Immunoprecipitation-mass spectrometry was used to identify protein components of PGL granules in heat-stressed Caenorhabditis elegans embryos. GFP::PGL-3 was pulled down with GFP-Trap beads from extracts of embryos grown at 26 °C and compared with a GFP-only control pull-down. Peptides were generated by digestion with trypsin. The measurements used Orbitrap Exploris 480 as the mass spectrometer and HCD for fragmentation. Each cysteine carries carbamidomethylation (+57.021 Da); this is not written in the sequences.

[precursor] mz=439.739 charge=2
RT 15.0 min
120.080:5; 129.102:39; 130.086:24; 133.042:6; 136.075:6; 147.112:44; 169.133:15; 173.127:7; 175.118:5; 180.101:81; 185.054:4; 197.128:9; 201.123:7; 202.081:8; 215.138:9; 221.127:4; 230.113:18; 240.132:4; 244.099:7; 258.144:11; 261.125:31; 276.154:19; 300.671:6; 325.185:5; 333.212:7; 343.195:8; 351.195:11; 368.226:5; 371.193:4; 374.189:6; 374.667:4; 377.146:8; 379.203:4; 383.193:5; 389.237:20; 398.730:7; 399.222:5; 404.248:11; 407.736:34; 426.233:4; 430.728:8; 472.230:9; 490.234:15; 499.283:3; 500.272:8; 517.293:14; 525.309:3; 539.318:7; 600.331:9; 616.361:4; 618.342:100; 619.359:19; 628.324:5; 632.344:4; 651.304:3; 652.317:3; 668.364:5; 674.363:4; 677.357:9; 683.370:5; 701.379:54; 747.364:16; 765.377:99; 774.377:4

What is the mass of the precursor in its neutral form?
(m/z − 1.00728) × 2 = 877.463 Da.

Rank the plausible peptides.
IM(ox)TQLEK (90%)

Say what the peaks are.
y1 at 147.11 | y2 at 276.15 | y3 at 389.24 | y4 at 517.29 | y5 at 618.34 | y6 at 765.38 | y6++ at 383.19 | b2 at 261.13 | b4 at 490.23 | y1-H2O at 129.10 | y1-NH3 at 130.09 | y2-H2O at 258.14 | y4-H2O at 499.28 | y4-NH3 at 500.27 | y5-H2O at 600.33 | y5-H2O++ at 300.67 | y6-CH4SO at 701.38 | y6-H2O at 747.36 | y6-CH4SO++ at 351.20 | y6-H2O++ at 374.19 | b2-CH4SO at 197.13 | b4-CH4SO at 426.23 | b5-CH4SO at 539.32 | prec-CH4SO++ at 407.74 | prec-H2O++ at 430.73 | int(TQ) at 230.11 | int(TQL-H2O) at 325.19 | int(TQL) at 343.20 | int(QLE) at 371.19 | int(M(ox)TQ) at 377.15